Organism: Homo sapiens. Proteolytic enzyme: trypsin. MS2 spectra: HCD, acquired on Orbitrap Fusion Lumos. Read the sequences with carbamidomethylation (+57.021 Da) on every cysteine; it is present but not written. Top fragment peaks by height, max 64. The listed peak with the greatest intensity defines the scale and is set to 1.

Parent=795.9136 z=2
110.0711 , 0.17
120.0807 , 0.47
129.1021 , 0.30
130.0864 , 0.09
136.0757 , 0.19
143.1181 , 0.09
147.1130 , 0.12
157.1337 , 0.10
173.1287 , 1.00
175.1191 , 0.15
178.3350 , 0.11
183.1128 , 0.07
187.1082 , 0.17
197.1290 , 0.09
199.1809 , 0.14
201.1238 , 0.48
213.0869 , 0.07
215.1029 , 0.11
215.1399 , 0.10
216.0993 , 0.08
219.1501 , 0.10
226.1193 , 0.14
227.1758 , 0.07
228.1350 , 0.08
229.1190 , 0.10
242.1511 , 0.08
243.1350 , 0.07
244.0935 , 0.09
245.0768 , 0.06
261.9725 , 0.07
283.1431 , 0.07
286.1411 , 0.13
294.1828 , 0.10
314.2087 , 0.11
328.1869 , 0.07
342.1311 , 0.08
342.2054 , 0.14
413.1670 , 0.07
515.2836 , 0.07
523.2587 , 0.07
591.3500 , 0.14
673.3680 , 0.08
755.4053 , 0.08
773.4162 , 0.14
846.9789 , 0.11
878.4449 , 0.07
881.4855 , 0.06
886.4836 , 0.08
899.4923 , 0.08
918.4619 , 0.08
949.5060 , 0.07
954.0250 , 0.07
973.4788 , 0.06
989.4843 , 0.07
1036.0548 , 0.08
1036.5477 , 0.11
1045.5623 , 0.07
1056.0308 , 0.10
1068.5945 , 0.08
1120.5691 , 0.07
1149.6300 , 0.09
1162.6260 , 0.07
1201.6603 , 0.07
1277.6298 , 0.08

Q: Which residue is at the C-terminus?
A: Lysine, written K.

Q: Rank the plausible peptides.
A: SIIDEFLHINDFK
Chance of being right: 0.99
Could also be: none close

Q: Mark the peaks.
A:
110.07: immonium H
120.08: immonium F
129.10: y1-H2O
130.09: y1-NH3
147.11: y1
173.13: a2
183.11: b2-H2O
201.12: b2
294.18: y2
314.21: b3
342.21: internal IID
523.26: y4
886.48: y7
1068.59: b9
1277.63: y10

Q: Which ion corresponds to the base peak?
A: Assignment for m/z 173.1287: a2, i.e. the first 2 residues (SI), charge 1+, minus CO.

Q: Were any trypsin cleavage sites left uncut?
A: No missed cleavages.